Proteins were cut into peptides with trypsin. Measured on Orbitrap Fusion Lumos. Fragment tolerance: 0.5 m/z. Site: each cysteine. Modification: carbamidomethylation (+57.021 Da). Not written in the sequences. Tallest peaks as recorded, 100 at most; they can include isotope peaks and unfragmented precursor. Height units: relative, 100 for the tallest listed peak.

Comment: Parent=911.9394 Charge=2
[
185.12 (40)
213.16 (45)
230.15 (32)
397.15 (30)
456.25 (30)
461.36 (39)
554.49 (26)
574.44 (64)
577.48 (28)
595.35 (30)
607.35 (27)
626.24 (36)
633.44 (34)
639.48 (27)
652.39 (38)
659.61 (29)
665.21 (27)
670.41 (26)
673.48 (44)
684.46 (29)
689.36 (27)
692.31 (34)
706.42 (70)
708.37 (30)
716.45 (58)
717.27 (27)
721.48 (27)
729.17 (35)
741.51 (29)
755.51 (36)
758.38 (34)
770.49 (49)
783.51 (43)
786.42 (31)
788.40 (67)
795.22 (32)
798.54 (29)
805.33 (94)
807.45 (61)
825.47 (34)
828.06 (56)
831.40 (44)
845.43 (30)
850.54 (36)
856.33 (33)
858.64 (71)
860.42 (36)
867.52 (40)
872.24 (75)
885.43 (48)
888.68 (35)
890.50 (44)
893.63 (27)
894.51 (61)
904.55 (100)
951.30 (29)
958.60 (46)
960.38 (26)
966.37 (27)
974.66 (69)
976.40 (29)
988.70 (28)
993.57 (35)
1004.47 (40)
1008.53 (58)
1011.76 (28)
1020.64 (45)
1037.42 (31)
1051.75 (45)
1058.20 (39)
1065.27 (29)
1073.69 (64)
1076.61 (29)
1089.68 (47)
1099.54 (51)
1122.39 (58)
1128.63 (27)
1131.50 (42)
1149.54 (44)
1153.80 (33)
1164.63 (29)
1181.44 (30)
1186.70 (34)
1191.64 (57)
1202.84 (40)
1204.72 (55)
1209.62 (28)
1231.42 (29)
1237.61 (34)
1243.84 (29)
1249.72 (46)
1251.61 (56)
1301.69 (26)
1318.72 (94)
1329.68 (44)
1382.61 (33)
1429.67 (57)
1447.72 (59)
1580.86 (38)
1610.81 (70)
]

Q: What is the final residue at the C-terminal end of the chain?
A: Lysine, K.

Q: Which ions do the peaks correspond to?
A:
461.36: y4
574.44: y5 +I
673.48: y6 +V
788.40: y7 +D
974.66: y9 +GE
1089.68: y10 +D
1204.72: y11 +D
1318.72: y12 +N
1447.72: y13 +E
1610.81: y14 +Y
213.16: b2 +VI
1301.69: y12-NH3
716.45: b6-H2O
831.40: b7-H2O
717.27: b6-H2O isotope

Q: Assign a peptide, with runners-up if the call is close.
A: VIYENDDGEDVINLSK (99%)

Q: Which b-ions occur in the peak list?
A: b2.